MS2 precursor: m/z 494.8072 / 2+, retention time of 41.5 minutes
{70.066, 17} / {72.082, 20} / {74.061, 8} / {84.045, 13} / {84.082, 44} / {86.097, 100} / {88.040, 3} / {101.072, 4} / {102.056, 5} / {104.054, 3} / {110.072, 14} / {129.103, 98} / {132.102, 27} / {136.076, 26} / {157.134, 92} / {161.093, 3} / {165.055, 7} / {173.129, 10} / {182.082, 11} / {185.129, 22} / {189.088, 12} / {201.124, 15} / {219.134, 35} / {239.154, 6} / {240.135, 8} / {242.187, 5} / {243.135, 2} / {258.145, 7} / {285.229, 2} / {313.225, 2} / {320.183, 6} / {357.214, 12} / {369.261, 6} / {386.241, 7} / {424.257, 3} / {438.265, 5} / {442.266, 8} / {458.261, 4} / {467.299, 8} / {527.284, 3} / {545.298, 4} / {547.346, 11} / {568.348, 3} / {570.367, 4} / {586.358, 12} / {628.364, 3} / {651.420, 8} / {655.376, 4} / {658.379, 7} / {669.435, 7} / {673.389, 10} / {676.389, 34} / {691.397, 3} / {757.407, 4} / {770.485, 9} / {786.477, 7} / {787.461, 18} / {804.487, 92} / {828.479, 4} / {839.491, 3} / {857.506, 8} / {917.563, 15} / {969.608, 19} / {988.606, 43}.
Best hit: ALKEKVTSL
Certainty: confident
Could also be: nothing close
Theoretical neutral mass: 987.5964 Da; Mass error: +3.4 ppm; Residues the ladder does not order: none
Peak assignments: {"72.082": "V immonium", "74.061": "T immonium", "84.045": "E-H2O immonium", "84.082": "K-NH3 immonium", "86.097": "L/I immonium", "102.056": "E immonium", "132.102": "y1", "157.134": "a2", "161.093": "internal TS-CO", "185.129": "b2", "189.088": "internal TS", "201.124": "y2-H2O", "219.134": "y2", "240.135": "internal KE-H2O", "242.187": "internal LK", "258.145": "internal KE", "285.229": "a3", "313.225": "b3", "320.183": "y3", "357.214": "internal EKV", "386.241": "internal KEK", "424.257": "b4-H2O", "442.266": "b4", "458.261": "internal EKVT", "547.346": "y5", "570.367": "b5", "651.420": "b6-H2O", "658.379": "y6-H2O", "669.435": "b6", "676.389": "y6", "770.485": "b7", "786.477": "y7-H2O", "787.461": "y7-NH3", "804.487": "y7", "839.491": "b8-H2O", "857.506": "b8", "917.563": "y8", "988.606": "precursor"}

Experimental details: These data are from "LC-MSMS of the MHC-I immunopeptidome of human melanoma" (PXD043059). Material from Homo sapiens was analysed. Experimental condition: extract: MHC class I immunoprecipitated peptides. The peptides went into the measurement without being digested by a protease. Analysis was carried out on orbitrap.